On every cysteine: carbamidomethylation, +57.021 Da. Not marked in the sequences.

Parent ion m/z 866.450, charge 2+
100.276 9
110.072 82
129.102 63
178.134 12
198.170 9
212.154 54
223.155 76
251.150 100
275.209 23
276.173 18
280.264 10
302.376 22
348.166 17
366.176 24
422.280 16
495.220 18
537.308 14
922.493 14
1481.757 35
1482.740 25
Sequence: HLDETTITNAVDFKK
Conf.: 0.99
PTMs: none; Elemental formula: C76H122N20O26; Cleavages seen: 7 of 14; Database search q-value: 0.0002; Neutral mass: 1730.885 Da
Peak assignments: 275.209 (y2); 422.280 (y3); 537.308 (y4); 922.493 (y8); 1481.757 (y13); 251.150 (b2); 366.176 (b3); 495.220 (b4); 129.102 (y1-H2O); 348.166 (b3-H2O); 223.155 (a2); 276.173 (int(FK)); 110.072 (imm(H))

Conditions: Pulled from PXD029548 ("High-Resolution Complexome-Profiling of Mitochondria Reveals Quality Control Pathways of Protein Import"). Origin (species): Saccharomyces cerevisiae. Recorded for this sample: material: isolated mitochondria; extract: digitonin-solubilised protein complexes, blue native gel slice; fraction: gel slice 113. The digest was prepared with trypsin. Mass spectrometer used: Orbitrap Exploris 480.